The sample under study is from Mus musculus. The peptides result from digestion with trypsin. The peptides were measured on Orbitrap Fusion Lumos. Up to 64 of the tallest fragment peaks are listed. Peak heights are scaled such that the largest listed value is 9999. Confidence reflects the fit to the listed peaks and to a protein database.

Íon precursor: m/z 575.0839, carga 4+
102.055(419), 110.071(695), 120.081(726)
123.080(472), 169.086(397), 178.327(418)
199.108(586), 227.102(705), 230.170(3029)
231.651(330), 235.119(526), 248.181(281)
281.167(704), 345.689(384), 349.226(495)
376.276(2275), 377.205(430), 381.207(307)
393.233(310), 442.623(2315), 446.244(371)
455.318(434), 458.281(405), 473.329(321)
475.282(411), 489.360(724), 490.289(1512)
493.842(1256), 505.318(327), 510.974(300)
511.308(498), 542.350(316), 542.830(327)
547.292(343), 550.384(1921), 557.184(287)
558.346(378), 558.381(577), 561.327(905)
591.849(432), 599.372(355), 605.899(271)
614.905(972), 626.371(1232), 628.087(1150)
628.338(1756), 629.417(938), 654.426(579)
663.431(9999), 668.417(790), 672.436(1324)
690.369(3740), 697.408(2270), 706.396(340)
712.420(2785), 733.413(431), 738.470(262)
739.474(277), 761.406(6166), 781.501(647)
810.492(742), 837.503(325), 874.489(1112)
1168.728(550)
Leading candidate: (+229.16)-M(+15.99)IAEAIPELK(+229.16)AS(+79.97)IK(+229.16) (confident)
Elemental formula: C92[13C]12H181N19[15N]3O30PS | Backbone bonds with an ion: 10 of 13 | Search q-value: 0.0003 | Precursor neutral mass: 2296.306 Da | Stretches of unproven order: P7-E8, K10-S12
Annotated peaks: Imm-E (102.055) | int PE-CO (199.108) | int PE (227.102) | whole tag (230.170) | y(1) (376.276) | b(1) (377.205) | y(8) 3+ (475.282) | y(2) (489.360) | b(2) (490.289) | y(5)-H3PO4 2+ (493.842) | y(5) 2+ (542.830) | y(6)-H3PO4 2+ (550.384) | y(3)-H3PO4 (558.381) | b(3) (561.327) | y(6) 2+ (599.372) | y(7)-H3PO4 2+ (614.905) | b(4)-CH4SO (626.371) | y(4)-H3PO4 (629.417) | y(8)-H3PO4 2+ (663.431) | b(4) (690.369) | b(5)-CH4SO (697.408) | y(8) 2+ (712.420) | a(5) (733.413) | b(5) (761.406) | b(6)-CH4SO (810.492) | b(6) (874.489)